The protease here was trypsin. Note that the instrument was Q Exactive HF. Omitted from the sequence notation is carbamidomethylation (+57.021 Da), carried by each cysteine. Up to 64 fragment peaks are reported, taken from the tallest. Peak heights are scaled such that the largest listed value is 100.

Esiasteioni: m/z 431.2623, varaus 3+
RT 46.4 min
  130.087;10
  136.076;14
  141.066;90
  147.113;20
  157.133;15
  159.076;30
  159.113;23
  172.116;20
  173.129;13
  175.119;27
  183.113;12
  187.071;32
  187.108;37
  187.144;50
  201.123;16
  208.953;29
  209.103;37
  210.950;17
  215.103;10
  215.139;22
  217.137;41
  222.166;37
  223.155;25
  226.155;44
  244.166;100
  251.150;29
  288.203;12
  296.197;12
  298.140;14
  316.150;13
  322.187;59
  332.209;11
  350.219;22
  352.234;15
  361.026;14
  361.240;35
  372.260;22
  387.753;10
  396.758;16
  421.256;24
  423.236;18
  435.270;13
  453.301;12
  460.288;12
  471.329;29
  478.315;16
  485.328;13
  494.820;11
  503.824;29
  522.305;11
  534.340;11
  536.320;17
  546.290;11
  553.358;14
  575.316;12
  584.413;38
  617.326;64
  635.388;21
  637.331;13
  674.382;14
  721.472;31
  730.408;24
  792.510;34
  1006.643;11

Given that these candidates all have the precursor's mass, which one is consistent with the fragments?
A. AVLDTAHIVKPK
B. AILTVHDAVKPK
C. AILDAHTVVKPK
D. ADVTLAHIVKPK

It is D, ADVTLAHIVKPK. b and y ions that find a matching peak: 9 for A, 5 for B, 4 for C and 14 for D.

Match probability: 0.99
Assignments:
130.087	y1-NH3
147.113	y1
159.076	a2
187.071	b2
226.155	y2-H2O
244.166	y2
298.140	internal DVT-H2O
316.150	internal DVT
322.187	internal LAH
350.219	internal HIV
361.240	y6++
372.260	y3
396.758	y7++
421.256	internal AHIV
423.236	internal TLAH
435.270	internal LAHI
453.301	y8++
471.329	y4
478.315	internal HIVK
494.820	y9-H2O++
503.824	y9++
553.358	y10++
584.413	y5
721.472	y6
792.510	y7
1006.643	y9